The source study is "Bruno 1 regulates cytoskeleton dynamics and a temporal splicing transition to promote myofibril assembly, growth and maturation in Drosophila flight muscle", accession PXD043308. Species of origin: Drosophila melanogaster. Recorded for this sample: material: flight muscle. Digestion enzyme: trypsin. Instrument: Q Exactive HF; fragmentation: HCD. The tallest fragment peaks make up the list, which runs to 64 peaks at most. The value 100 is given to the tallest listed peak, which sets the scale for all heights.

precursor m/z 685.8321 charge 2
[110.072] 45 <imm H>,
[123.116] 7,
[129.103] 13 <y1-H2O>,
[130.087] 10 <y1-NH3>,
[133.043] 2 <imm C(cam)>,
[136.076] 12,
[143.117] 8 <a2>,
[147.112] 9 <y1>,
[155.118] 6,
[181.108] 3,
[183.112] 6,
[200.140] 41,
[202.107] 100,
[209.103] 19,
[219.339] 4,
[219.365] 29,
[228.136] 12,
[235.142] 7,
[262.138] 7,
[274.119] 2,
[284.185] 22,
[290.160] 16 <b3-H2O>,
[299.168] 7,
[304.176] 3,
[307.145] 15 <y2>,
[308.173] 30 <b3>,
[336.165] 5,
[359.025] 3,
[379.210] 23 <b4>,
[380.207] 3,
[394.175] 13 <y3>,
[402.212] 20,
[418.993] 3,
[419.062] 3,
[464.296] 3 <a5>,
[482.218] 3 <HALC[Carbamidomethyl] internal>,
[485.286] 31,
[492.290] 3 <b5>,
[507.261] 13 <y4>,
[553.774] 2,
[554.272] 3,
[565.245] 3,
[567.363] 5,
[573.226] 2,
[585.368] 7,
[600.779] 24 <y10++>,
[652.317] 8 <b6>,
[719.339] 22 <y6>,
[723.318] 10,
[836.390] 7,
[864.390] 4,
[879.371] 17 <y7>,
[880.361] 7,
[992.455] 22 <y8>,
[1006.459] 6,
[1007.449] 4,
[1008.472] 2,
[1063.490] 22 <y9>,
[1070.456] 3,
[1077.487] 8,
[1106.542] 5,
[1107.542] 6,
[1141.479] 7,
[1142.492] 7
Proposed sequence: AVHALC[Carbamidomethyl]PDLSC[Carbamidomethyl]K (confidence 99%)
Modifications: carbamidomethylation on C6 and carbamidomethylation on C11; Monoisotopic mass: 1369.6482 Da; Cleavages seen: 9 of 11; Organism: Drosophila melanogaster; Measured neutral mass: 1369.650 Da; Residues the ladder does not order: A1-V2, P7-D8